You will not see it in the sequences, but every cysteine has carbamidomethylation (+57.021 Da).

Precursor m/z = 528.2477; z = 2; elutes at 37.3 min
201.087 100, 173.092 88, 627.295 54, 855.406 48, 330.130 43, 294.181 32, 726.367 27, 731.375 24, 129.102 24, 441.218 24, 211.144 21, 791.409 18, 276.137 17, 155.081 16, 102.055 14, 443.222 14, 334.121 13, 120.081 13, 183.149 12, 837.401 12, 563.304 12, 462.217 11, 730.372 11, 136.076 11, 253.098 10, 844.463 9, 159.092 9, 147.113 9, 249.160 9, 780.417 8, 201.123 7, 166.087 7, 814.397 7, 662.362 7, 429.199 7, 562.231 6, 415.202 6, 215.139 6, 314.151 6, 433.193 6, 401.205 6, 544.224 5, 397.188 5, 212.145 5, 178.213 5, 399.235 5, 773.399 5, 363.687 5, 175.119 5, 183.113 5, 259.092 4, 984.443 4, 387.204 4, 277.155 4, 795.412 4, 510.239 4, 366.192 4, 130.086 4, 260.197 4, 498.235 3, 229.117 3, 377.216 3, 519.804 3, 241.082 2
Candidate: AEEVWM(ox)KF (0.99)
Mods: oxidation on M6
Chemical formula: C49H70N10O14S
Error: +1.4 ppm
Cleavages seen: 7 of 7
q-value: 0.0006
Precursor neutral mass: 1054.481 Da
Residues the ladder does not order: none
Peak identities: imm(E) (102.06), imm(F) (120.08), imm(W) (159.09), y1 (166.09), a2 (173.09), b2 (201.09), EV-CO internal (201.12), EV internal (229.12), EE-H2O internal (241.08), EE internal (259.09), M(ox)K internal (276.14), y2-NH3 (277.16), y2 (294.18), y4 2+ (314.15), b3 (330.13), WM(ox) internal (334.12), y5 2+ (363.69), y3-CH4SO (377.22), EVW-H2O internal (397.19), a4 (401.21), EVW internal (415.20), b4 (429.20), VWM(ox) internal (433.19), y3 (441.22), WM(ox)K internal (462.22), EVWM(ox) internal (562.23), y4-CH4SO (563.30), y4 (627.30), y5-CH4SO (662.36), y5 (726.37), y6-CH4SO (791.41), y6-H2O (837.40), y6 (855.41), y7 (984.44)

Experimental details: Data were collected with HCD fragmentation on Orbitrap Fusion ETD. The sample consists of synthetic peptides.